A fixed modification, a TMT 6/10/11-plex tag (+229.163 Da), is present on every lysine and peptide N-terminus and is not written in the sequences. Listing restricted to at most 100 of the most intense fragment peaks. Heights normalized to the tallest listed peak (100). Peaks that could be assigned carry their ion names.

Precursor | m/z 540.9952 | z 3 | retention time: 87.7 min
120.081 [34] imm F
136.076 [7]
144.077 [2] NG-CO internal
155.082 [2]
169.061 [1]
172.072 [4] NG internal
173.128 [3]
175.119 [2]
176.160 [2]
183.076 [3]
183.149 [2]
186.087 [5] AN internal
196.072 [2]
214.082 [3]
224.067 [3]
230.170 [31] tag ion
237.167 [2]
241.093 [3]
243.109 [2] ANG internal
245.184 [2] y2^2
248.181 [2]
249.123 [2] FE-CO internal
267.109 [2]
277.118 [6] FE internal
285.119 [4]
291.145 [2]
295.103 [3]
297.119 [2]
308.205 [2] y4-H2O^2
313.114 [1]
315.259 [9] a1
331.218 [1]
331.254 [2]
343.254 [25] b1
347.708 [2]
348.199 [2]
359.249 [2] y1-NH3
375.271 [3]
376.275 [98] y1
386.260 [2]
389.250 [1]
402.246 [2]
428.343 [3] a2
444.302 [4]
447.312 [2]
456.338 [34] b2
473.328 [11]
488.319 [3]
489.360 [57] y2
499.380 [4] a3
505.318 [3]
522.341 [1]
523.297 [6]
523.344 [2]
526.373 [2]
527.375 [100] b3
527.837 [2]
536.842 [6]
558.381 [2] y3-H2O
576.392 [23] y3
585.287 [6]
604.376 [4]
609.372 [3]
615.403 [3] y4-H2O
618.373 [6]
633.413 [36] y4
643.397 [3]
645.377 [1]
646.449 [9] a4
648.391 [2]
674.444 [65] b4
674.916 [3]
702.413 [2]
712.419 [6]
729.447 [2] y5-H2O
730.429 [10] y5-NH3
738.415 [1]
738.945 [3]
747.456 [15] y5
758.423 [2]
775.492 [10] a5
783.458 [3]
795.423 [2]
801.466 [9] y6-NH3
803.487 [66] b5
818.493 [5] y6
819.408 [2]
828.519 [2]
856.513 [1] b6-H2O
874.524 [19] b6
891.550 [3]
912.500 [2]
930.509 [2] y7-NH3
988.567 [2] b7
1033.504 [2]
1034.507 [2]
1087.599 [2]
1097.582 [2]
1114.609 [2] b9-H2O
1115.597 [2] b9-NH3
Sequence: IIAFEANGSLK, 0.99
Modifications: only the fixed ones; Chemical formula: C69[13C]8H127N15[15N]2O20; Precursor mass error: -0.9 ppm; Share of listed intensity explained: 80%; Backbone bonds with an ion: 10 of 10; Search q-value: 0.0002; Organism: Drosophila melanogaster; Order not shown by the fragments: none

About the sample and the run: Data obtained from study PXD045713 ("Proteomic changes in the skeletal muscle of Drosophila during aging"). Sampled organism(s): Drosophila melanogaster. Experimental condition: run type: fraction series; strain: w1118; material: thorax (skeletal muscle), male; mixed conditions: age 1 week and 8 weeks; fraction: 11. Proteins were digested with trypsin. MS/MS on Orbitrap Fusion, fragmentation by HCD.